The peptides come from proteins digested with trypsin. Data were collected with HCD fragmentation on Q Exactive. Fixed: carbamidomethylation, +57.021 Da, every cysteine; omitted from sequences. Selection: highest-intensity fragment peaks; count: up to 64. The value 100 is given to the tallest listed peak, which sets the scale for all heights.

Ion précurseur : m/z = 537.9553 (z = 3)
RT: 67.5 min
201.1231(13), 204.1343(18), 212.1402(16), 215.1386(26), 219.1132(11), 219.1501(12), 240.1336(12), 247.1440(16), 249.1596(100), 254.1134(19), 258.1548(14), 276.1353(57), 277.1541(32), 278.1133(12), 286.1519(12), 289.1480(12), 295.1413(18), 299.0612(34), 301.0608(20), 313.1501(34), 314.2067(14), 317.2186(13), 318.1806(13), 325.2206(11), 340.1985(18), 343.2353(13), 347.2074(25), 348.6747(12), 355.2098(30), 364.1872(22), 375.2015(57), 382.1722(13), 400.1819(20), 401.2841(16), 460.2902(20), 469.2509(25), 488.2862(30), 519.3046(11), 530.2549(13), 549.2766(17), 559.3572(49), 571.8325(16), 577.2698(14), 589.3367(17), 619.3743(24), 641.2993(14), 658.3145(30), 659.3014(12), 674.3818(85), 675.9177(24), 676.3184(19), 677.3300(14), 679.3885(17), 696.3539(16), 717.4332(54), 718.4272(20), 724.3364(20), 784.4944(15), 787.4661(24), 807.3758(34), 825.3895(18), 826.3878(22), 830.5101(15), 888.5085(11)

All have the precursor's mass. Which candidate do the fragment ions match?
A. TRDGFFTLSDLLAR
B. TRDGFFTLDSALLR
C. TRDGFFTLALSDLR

Final answer: B, TRDGFFTLDSALLR.

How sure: 99%
Annotated peaks: y3 401.2841; y5 559.3572; y6 674.3818; y7 787.4661; y8 888.5085; b2 258.1548; b5 577.2698; b6 724.3364; b7 825.3895; b7-H2O 807.3758; a5 549.2766